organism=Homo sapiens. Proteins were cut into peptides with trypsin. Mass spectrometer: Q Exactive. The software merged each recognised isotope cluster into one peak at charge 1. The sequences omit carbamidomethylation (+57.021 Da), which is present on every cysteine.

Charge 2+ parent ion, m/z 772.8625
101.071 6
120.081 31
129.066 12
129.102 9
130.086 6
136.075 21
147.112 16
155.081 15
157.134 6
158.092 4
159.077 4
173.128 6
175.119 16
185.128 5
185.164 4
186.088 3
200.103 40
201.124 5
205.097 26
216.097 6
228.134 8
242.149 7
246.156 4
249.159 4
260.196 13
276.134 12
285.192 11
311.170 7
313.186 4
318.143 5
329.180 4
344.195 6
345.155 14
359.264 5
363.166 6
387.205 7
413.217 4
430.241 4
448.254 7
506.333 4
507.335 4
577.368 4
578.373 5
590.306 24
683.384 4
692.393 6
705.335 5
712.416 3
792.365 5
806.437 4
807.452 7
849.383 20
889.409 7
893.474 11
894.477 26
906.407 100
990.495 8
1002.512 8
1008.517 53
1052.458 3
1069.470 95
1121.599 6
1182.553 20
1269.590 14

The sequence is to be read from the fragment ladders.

Charge 2+ and m/z 772.8625 put the neutral mass of the precursor at 1543.710 Da.

y ladder as read from the C-terminus, with water plus a proton (19.018) as the base:
y1 175.119: +156.101 = R
y2 246.156: +71.037 = A
y? 590.306: +344.150 = a gap of unknown composition
y? 705.335: +115.029 = D
y? 792.365: +87.030 = S
y? 849.383: +57.018 = G
y? 906.407: +57.024 = G
y? 1069.470: +163.063 = Y
y? 1182.553: +113.083 = L/I
y? 1269.590: +87.037 = S
MH+ exceeds the last y ion by 275.13, corresponding to a gap consistent with F + Q, or K + M(+15.99)

b ladder, starting at 1.007 for a proton, read from the N-terminus:
b2 205.097: +204.090 = a gap consistent with F + G
b3 276.134: +71.037 = A
b4 363.166: +87.032 = S

Reading, N- to C-terminus: (204.090 Da)ASLYGGSD(344.150 Da)AR (unresolved stretches are given as masses). Read L as L or I.

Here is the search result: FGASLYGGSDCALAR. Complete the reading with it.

FG weighs 204.090, for the gap of 204.090.
C[Carbamidomethyl]AL weighs 344.152, for the gap of 344.150.
The peptide's calculated mass is 1543.709 Da.

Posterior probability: 99%
Interpreted peaks:
- int(GA-CO), 101.071
- imm. F, 120.081
- int(GA), 129.066
- imm. Y, 136.075
- int(AL-CO), 157.134
- y1-NH3, 158.092
- int(AS), 159.077
- int(SL-CO), 173.128
- y1, 175.119
- int(AL), 185.128
- int(SL), 201.124
- b2, 205.097
- int(GAS), 216.097
- y2, 246.156
- b3, 276.134
- int(GASL), 329.180
- b4-H2O, 345.155
- b4, 363.166
- y5, 590.306
- y6, 705.335
- y7, 792.365
- y8, 849.383
- y9, 906.407
- y10, 1069.470
- y11, 1182.553
- y12, 1269.590